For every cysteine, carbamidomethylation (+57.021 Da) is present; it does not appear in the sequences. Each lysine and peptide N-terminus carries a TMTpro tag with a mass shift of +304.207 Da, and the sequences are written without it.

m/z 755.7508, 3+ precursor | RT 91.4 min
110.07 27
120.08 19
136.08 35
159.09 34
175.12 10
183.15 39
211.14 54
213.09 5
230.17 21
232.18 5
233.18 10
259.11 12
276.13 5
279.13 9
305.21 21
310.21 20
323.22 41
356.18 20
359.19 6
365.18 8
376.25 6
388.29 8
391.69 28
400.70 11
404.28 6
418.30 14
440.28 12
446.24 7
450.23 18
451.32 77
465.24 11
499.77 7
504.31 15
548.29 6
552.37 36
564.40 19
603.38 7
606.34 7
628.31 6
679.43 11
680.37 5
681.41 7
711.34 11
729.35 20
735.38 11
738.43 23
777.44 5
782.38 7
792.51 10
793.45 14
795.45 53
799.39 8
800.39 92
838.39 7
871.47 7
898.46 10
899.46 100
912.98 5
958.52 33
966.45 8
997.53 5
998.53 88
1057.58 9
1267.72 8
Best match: CYTAVVPLVYGGETK
Confidence: 99%
Modified residues: only the fixed ones | Theoretical neutral mass: 2264.2372 Da | Mass error: -2.9 ppm | Matched intensity: 61% | Bonds covered: 13 of 14 | Source protein: Immunoglobulin J chain (JCHAIN, P01591) | Residues: 131-145 | Protein's organism: Homo sapiens | Neutral mass: 2264.231 Da | Order not shown by the fragments: P7-L8
What each peak is:
- 136.08: immonium Y
- 183.15: int PL-28
- 211.14: int PL
- 305.21: tag ion
- 310.21: int VPL
- 451.32: y1
- 465.24: b1
- 552.37: y2
- 628.31: b2
- 681.41: y3
- 711.34: b3-18
- 729.35: b3
- 738.43: y4
- 777.44: y5-18
- 782.38: b4-18
- 795.45: y5
- 800.39: b4
- 871.47: a5
- 899.46: b5
- 958.52: y6
- 998.53: b6
- 1057.58: y7
- 1267.72: y9

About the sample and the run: The sample comes from Homo sapiens. Proteins were proteolysed with trypsin. Fragmentation by HCD; spectra measured on Orbitrap Exploris 480.